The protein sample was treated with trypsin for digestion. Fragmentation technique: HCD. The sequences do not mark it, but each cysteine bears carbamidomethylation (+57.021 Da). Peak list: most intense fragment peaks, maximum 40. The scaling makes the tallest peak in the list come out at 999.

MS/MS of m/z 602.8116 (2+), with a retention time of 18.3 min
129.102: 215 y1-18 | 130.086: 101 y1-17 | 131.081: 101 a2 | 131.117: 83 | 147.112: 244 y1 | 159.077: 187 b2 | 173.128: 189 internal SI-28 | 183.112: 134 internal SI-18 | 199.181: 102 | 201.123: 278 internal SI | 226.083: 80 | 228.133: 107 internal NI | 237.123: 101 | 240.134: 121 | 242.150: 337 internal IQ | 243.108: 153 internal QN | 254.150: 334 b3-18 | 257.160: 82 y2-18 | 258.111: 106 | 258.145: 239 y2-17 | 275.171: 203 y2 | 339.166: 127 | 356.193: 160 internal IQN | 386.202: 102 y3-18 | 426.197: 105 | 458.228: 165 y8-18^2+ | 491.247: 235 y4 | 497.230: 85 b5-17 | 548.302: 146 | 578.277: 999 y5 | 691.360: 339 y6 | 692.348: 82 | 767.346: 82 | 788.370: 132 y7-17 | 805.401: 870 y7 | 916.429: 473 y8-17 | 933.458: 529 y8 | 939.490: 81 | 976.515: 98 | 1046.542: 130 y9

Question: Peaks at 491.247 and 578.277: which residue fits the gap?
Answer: The gap equals 87.030 and corresponds to serine (S), which has a residue mass of 87.032.

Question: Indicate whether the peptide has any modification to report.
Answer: Nope.

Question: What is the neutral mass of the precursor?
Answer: 1203.609 Da [(m/z − 1.00728) × 2].

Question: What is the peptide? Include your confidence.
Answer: ASIQNISSEQK (secure)